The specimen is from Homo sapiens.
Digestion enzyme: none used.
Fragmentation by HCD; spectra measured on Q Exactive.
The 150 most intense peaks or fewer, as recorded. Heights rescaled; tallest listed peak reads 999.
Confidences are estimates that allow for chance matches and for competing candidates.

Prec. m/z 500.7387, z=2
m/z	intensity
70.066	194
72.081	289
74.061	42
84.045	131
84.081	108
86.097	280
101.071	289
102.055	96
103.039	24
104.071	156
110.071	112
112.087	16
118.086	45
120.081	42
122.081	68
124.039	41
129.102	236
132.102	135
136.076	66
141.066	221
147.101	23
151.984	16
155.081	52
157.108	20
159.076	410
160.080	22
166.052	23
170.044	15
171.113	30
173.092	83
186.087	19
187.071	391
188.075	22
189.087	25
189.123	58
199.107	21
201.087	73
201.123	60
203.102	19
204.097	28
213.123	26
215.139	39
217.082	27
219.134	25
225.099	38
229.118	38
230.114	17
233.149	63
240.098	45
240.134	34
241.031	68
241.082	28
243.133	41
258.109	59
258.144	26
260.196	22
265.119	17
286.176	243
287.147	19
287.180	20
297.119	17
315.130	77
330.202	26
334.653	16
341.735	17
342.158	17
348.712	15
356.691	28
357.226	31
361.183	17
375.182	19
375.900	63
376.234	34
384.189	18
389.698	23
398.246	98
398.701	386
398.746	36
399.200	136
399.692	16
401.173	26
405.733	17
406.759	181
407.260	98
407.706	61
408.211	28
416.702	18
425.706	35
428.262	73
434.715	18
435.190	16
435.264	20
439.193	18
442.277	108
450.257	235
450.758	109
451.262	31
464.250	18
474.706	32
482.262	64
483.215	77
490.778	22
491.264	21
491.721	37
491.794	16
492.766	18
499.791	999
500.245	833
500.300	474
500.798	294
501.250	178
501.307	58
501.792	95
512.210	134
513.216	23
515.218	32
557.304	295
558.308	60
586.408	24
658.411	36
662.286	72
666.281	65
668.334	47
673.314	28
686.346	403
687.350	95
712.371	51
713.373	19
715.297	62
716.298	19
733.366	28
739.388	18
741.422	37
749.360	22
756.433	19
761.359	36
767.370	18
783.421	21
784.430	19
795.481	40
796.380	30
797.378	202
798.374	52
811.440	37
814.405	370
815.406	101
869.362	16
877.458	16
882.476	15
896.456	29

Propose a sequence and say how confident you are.
GEQEDRPGL
Confidence in the match: near certain

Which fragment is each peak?
a2 (159.076); y6 (686.346); b2 (187.071); y7-H2O²⁺ (398.701); y7 (814.405); y5 (557.304); imm(Q) (101.071); imm(L/I) (86.097); y3 (286.176); y7-NH3 (797.378); imm(P) (70.066); y7-H2O²⁺ 13C (399.200); y1 (132.102); imm(E-H2O) (84.045); y4 (442.277); y7 13C (815.406); imm(E) (102.055); y6 13C (687.350); b3 (315.130); b6 (715.297); y7²⁺ (407.706); y5 13C (558.308); internal EQ (258.109); y2 (189.123); internal PG (155.081); y6-H2O (668.334); internal EQ-H2O (240.098); y2-H2O (171.113); y7²⁺ 13C (408.211); b2 13C (188.075); a2 13C (160.080); y3 13C (287.180); b6 13C (716.298); internal EQ-CO (230.114); b3-H2O (297.119); imm(R-NH3) (112.087); b8²⁺ (435.190)

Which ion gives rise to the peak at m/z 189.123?
What appears at m/z 189.123 is y2, namely the last 2 residues (GL), charge 1+.

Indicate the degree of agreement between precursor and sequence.
Referenced to the computed m/z of 500.7383, the error is +0.7 ppm.

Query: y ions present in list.
y1, y2, y3, y4, y5, y6 and y7.